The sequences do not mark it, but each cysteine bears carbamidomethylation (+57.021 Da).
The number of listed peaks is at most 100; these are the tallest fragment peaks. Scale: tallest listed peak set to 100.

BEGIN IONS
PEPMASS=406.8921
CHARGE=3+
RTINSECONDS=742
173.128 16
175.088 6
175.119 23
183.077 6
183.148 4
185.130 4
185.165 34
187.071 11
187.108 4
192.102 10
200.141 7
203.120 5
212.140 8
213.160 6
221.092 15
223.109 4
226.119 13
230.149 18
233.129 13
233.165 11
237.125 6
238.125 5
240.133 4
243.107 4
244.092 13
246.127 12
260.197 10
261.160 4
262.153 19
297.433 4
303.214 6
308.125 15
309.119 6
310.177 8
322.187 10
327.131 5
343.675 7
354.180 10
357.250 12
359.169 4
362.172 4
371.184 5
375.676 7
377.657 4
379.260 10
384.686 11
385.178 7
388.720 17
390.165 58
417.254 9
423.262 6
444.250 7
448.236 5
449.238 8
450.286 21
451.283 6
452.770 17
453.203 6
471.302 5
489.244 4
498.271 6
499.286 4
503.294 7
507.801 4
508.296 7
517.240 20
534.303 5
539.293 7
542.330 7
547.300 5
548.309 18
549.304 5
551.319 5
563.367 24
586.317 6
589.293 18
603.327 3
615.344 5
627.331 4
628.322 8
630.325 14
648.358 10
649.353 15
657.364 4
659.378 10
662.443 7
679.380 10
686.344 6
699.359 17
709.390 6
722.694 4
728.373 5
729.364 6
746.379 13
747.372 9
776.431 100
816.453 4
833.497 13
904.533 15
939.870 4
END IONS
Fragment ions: y2 = 303.214; y3 = 450.286; y4 = 563.367; y5 = 662.443; y7 = 833.497; y7++ = 417.254; y8 = 904.533; y8++ = 452.770; b2 = 187.071; y8-NH3++ = 444.250; y9-NH3++ = 508.296
Proposed peptide: ADQAGNVIFRK
Reliability: 0.90
Modifications: none
Mass error: +2.3 ppm
Cleavages seen: 7 of 10
Order not shown by the fragments: A1-D2, G5-N6, R10-K11

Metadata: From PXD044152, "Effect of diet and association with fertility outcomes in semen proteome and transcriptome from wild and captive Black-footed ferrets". Source organism: Mustela nigripes. Semen from wild and captive black-footed ferrets kept on different diets (wild prairie dog diet, control horsemeat diet, vitamin E supplemented diet, carcass diet) was profiled by proteomics and transcriptomics to explore links between diet, captivity and fertility. For proteomics, semen from animals of the same diet group was pooled because protein amounts were small. Semen pellets lysed in RIPA buffer with protease/phosphatase inhibitors; S-Trap tryptic digestion; C18 nanoLC (60 min) on Orbitrap Exploris 480, data-dependent top-30 HCD acquisition; label-free quantification with MSFragger/IonQuant. Conditions of this sample: material: semen (pooled by diet group); method: C18 nanoLC 60 min, Orbitrap Exploris 480, data-dependent acquisition. For digestion, trypsin was used.